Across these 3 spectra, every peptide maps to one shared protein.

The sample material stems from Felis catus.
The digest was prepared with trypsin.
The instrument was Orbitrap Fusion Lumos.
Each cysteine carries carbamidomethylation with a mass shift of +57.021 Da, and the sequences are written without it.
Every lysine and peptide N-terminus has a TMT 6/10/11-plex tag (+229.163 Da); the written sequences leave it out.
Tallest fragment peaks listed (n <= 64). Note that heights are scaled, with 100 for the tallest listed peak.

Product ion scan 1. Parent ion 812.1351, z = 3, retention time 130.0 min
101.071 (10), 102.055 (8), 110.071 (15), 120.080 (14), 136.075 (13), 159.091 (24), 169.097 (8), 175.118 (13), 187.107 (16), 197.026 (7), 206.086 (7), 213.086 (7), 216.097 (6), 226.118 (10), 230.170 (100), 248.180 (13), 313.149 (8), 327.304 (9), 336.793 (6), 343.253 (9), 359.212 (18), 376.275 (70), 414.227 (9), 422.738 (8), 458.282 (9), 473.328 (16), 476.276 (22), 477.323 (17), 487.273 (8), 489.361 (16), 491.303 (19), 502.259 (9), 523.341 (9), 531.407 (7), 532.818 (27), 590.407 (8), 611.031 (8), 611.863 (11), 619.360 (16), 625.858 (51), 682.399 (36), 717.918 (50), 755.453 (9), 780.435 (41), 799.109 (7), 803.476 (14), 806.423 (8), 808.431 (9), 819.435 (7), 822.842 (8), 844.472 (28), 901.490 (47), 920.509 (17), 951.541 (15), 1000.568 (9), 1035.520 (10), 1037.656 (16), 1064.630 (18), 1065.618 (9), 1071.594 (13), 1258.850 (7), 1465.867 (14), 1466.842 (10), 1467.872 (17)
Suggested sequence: RIPEPELWLAVGPQQDK (prob. 0.99)
Fragment annotation: 101.071 (imm(Q)), 102.055 (imm(E)), 159.091 (imm(W)), 226.118 (internal-PQ), 230.170 (cleaved tag), 376.275 (y1), 414.227 (y5-NH3²⁺), 422.738 (y5²⁺), 476.276 (b6²⁺), 491.303 (y2), 532.818 (b7²⁺), 619.360 (y3), 625.858 (b8²⁺), 682.399 (b9²⁺), 717.918 (b10²⁺), 844.472 (y5), 901.490 (y6), 951.541 (b6), 1000.568 (y7), 1064.630 (b7), 1071.594 (y8)

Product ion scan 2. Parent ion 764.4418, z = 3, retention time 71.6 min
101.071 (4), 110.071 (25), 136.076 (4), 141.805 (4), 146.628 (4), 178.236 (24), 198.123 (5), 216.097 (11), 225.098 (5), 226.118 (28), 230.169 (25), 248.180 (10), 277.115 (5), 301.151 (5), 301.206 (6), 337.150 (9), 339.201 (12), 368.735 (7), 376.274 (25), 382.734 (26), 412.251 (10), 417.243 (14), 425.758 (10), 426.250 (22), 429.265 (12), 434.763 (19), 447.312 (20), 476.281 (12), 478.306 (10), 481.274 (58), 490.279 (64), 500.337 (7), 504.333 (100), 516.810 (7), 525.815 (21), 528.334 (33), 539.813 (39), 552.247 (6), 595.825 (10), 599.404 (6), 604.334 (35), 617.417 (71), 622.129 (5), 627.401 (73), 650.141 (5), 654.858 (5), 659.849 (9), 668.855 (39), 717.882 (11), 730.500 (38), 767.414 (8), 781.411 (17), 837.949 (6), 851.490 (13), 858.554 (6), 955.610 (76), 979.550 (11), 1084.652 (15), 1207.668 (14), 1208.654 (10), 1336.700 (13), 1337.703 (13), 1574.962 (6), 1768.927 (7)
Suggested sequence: AQVVHSQVEEPQLLGAK (prob. 0.99)
Fragment annotation: 101.071 (imm(Q)), 110.071 (imm(H)), 198.123 (internal-PQ-CO), 216.097 (internal-SQ), 225.098 (internal-HS), 226.118 (internal-PQ), 230.169 (cleaved tag), 301.206 (b1), 339.201 (internal-PQL), 376.274 (y1), 382.734 (b5²⁺), 412.251 (internal-QLLG), 417.243 (b6-H2O²⁺), 426.250 (b6²⁺), 429.265 (b2), 447.312 (y2), 478.306 (y7²⁺), 481.274 (b7-H2O²⁺), 490.279 (b7²⁺), 500.337 (a3), 504.333 (y3), 528.334 (b3), 539.813 (b8²⁺), 595.825 (b9-NH3²⁺), 599.404 (y4-H2O), 604.334 (b9²⁺), 617.417 (y4), 627.401 (b4), 659.849 (b10-H2O²⁺), 668.855 (b10²⁺), 730.500 (y5), 781.411 (b12²⁺), 837.949 (b13²⁺), 851.490 (b6), 858.554 (y6), 955.610 (y7), 979.550 (b7), 1084.652 (y8), 1207.668 (b9), 1336.700 (b10), 1337.703 (b10 13C)

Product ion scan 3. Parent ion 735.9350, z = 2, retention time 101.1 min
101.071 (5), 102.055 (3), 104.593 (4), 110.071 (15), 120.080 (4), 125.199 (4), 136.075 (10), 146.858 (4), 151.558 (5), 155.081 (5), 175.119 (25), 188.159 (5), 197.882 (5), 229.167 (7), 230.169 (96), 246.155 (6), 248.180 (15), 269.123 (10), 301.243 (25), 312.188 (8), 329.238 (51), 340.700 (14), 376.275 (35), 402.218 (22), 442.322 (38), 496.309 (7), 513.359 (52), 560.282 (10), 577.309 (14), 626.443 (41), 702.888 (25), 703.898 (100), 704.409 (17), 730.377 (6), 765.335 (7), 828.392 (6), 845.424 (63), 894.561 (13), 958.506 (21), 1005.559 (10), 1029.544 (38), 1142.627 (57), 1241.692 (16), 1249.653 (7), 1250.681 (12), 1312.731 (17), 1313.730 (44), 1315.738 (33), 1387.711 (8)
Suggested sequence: VIALPGNPAYAR (prob. 0.99)
Fragment annotation: 136.075 (imm(Y)), 155.081 (internal-PG), 175.119 (y1), 230.169 (cleaved tag), 246.155 (y2), 269.123 (internal-PGN), 301.243 (a1), 329.238 (b1), 442.322 (b2), 513.359 (b3), 560.282 (y5-NH3), 577.309 (y5), 626.443 (b4), 828.392 (y8-NH3), 845.424 (y8), 894.561 (b7), 958.506 (y9), 1029.544 (y10), 1142.627 (y11)

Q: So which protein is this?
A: Fucose kinase (FCSK, A0ABI7WAI7).

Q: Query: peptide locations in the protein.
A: VIALPGNPAYAR (192-203), AQVVHSQVEEPQLLGAK (367-383), RIPEPELWLAVGPQQDK (773-789).

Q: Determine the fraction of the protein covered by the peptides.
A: Of the 1098 residues in the protein, the peptides cover 46, or 4%.